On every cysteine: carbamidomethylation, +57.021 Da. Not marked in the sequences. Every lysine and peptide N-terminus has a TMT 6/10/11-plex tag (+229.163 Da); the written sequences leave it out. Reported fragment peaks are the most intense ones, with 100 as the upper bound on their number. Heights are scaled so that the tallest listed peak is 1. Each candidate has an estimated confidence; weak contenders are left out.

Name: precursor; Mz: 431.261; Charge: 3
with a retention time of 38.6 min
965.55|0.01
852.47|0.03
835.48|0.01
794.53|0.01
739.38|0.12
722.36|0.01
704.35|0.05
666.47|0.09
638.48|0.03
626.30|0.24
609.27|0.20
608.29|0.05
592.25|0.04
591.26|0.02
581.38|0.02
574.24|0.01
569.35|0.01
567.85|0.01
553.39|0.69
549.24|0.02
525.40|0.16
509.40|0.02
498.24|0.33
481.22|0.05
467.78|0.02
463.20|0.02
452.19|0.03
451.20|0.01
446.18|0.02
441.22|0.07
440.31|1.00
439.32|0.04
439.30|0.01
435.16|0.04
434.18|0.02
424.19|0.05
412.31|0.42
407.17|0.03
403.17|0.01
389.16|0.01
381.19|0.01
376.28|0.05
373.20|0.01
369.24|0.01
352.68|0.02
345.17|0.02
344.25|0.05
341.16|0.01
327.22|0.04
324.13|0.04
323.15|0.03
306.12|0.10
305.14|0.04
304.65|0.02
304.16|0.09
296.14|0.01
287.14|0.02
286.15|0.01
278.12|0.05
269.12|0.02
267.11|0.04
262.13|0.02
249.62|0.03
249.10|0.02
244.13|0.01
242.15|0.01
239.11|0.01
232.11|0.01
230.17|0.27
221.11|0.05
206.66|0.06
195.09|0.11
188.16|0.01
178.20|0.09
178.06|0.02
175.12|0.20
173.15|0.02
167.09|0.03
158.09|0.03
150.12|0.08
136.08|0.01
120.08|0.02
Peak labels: 440.31 is b2, 553.39 is b3, 412.31 is a2, 498.24 is y4, 230.17 is cleaved tag, 626.30 is y5, 175.12 is y1, 609.27 is y5-17, 525.40 is a3, 739.38 is y6, 195.09 is int. GH, 306.12 is int. GHE-18, 304.16 is y2, 666.47 is b4, 441.22 is y3, 608.29 is y5-18, 481.22 is y4-17, 424.19 is y3-17, 221.11 is y3(2+), 305.14 is y5-17(2+), 267.11 is int. HE, 327.22 is b1, 324.13 is int. GHE, 452.19 is int. QGHE, 249.62 is y4(2+), 167.09 is int. GH-28, 323.15 is int. QGH, 158.09 is y1-17, 852.47 is y7, 638.48 is a4, 287.14 is y2-17, 304.65 is y5-18(2+), 249.10 is int. HE-18, 286.15 is y2-18, 239.11 is int. HE-28, 965.55 is y8, 794.53 is b5, 722.36 is y6-17, 242.15 is int. LQ
Proposed peptides:
1. PILLQGHER, probability 0.99
Elemental formula: C55[13C]4H99N16[15N]O15 | Theoretical neutral mass: 1290.7611 Da | Intensity explained: 82% | Cleavages seen: 8 of 8 | Observed mass: 1290.761 Da

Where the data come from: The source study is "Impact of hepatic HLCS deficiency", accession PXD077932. Derived from Mus musculus. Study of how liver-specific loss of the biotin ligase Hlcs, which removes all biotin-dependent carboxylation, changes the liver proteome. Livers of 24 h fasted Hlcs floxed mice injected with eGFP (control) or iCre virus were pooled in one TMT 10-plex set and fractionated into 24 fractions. Sample details: run type: fraction series; material: liver; genotype: Hlcs floxed; time: 24 h fasted; tmt mix: eGFP-injected control and iCre-injected Hlcs liver knockout; fraction: 10. Proteins were digested with trypsin. The mass spectrometer used was Orbitrap Fusion Lumos, with HCD as the fragmentation method.